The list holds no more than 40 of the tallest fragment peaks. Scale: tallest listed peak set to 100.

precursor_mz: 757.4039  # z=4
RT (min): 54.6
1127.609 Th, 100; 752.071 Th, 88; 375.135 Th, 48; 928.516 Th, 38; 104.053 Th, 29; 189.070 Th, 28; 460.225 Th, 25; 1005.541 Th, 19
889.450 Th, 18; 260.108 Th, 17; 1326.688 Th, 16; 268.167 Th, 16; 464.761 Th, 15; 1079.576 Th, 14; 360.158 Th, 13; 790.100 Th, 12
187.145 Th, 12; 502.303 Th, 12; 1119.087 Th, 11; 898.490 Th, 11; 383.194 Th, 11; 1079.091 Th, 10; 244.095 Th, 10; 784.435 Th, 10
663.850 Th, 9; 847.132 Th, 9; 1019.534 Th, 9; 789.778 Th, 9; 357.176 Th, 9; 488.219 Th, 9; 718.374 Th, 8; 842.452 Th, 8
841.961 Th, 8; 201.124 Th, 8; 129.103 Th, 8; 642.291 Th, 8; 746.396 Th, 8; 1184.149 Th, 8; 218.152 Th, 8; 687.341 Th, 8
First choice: MGADIATIPFDVLDKLFNHPLTDNGIAK
Match confidence: 50%
Lower-ranked matches: MGADIATIPFDVIDKLFNHPLTDNGIAK, probability 50%
Mass alone cannot separate the I and L versions.
Neutral mass: 3025.586 Da
Ions assigned for the first candidate:
1127.609 Th, 100 [y20^2+]; 752.071 Th, 88 [y20^3+]; 375.135 Th, 48 [b4]; 928.516 Th, 38 [y9]; 104.053 Th, 29 [M immonium]; 189.070 Th, 28 [b2]; 460.225 Th, 25 [a5]; 1005.541 Th, 19 [y18^2+]
889.450 Th, 18 [?]; 260.108 Th, 17 [b3]; 1326.688 Th, 16 [y12]; 268.167 Th, 16 [?]; 464.761 Th, 15 [y9^2+]; 1079.576 Th, 14 [?]; 360.158 Th, 13 [internal PFD]; 790.100 Th, 12 [?]
187.145 Th, 12 [?]; 502.303 Th, 12 [y5]; 1119.087 Th, 11 [y20-NH3^2+]; 898.490 Th, 11 [y16^2+]; 383.194 Th, 11 [?]; 1079.091 Th, 10 [y19^2+]; 244.095 Th, 10 [internal GAD]; 784.435 Th, 10 [y14^2+]
663.850 Th, 9 [y12^2+]; 847.132 Th, 9 [y23^3+]; 1019.534 Th, 9 [?]; 789.778 Th, 9 [y21^3+]; 357.176 Th, 9 [internal GADI]; 488.219 Th, 9 [b5]; 718.374 Th, 8 [y7]; 842.452 Th, 8 [b16-NH3^2+]
841.961 Th, 8 [y15^2+]; 201.124 Th, 8 [y2-NH3]; 129.103 Th, 8 [y1-H2O]; 642.291 Th, 8 [b7-H2O]; 746.396 Th, 8 [?]; 1184.149 Th, 8 [y21^2+]; 218.152 Th, 8 [y2]; 687.341 Th, 8 [internal PFDVLD]

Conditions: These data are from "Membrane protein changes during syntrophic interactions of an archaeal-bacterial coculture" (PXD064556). The study covers Nitratidesulfovibrio vulgaris str. Hildenborough and Methanococcus maripaludis S2. Enzymatic digestion was performed using trypsin. Data were collected with HCD fragmentation on Orbitrap Exploris 480.